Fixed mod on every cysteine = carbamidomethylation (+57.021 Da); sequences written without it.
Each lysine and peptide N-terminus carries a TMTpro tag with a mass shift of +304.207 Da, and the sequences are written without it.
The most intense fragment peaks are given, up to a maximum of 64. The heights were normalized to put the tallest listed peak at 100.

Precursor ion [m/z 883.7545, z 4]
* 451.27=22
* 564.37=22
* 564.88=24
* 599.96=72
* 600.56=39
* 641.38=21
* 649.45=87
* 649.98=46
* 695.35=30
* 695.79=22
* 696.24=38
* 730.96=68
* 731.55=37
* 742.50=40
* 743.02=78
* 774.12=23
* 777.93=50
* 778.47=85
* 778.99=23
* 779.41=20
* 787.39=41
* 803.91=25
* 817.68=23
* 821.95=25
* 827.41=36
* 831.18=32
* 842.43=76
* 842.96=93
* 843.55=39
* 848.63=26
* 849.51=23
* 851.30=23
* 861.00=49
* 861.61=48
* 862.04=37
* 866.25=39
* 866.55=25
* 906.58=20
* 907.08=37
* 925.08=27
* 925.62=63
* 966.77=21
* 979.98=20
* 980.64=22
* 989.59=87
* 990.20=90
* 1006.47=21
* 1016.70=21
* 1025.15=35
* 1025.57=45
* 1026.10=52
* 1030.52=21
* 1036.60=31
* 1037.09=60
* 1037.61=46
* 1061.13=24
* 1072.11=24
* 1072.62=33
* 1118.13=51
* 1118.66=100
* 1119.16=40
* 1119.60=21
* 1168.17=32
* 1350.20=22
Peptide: GHAAPILYAVWAEAGFLAEAELLNLRK
Probability: 99%
Molecular formula: C153[13C]14H261N37[15N]4O42
Precursor error: -0.3 ppm
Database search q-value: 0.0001
Species: Homo sapiens
Precursor neutral mass: 3530.989 Da
Fragment annotation:
451.27	y1
925.08	y14^2+
989.59	y15^2+
1025.57	y16^2+
1118.13	y17^2+
641.38	b4
564.37	b8^2+
599.96	b9^2+
649.45	b10^2+
742.50	b11^2+
777.93	b12^2+
842.43	b13^2+
906.58	b15^2+
979.98	b16^2+
1036.60	b17^2+
1072.11	b18^2+
1350.20	b23^2+

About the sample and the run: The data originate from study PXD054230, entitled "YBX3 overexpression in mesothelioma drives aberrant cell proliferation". Sample from Homo sapiens. The sample: material: cultured cells; mixed conditions: mesothelioma patient-derived cell lines 7T, 8T, 13T and healthy primary control cells. The digestion used trypsin. Tandem mass spectra were obtained on Orbitrap Fusion Lumos by means of CID fragmentation. Fragment m/z values are accurate only to about 0.5.